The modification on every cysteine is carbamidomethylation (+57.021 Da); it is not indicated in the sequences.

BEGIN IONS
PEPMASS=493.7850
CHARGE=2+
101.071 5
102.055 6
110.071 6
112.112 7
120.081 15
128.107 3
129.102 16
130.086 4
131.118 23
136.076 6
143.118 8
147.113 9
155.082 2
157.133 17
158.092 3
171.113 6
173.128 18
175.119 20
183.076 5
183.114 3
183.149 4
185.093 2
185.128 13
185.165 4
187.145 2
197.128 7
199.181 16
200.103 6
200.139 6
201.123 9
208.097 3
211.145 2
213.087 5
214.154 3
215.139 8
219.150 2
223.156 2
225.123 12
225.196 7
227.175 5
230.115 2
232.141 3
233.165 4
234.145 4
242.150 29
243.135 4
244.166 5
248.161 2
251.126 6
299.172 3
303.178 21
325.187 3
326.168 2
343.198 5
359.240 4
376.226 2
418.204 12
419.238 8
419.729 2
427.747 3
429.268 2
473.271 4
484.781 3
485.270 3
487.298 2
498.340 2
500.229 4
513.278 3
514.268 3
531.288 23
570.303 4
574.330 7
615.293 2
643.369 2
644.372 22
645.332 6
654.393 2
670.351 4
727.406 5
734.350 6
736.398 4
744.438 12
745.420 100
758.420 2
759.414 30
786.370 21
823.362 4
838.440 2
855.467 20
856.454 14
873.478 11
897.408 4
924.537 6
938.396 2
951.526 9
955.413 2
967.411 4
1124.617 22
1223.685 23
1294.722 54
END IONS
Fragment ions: y1 +R = 175.119; y3 +GA = 303.178; y4 +D = 418.204; y5 +I = 531.288; y6 +L = 644.372; y7 +T = 745.420; y8 +Q = 873.478; b2 +LQ = 242.150; b3 +T = 343.198; y1-NH3 = 158.092; y5-H2O = 513.278; y7-H2O = 727.406; y8-H2O = 855.467; y8-NH3 = 856.454; b2-NH3 = 225.123; b3-H2O = 325.187; b3-NH3 = 326.168; a2 = 214.154; parent-H2O^2 = 484.781; parent-NH3^2 = 485.270; immonium Q = 101.071
Top hit: LQTLIDGAR (prob. 0.99)
Mass error: -0.2 ppm | Matched intensity: 36% | Measured neutral mass: 985.555 Da | Order taken from the database: G7-A8

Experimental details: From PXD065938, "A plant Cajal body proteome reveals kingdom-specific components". Origin (species): Nicotiana benthamiana. The sample: material: leaf nuclear fractions and isolated Cajal bodies; extract: fluorescence-activated sorted nuclei and particles, crosslink reversed; method: label-free, Orbitrap Exploris 480, top20 HCD; pooled peak list. Peptides were generated by digestion with trypsin. Peaks come from MaxQuant's processed lists, in which most multiply charged fragments are given as 1+.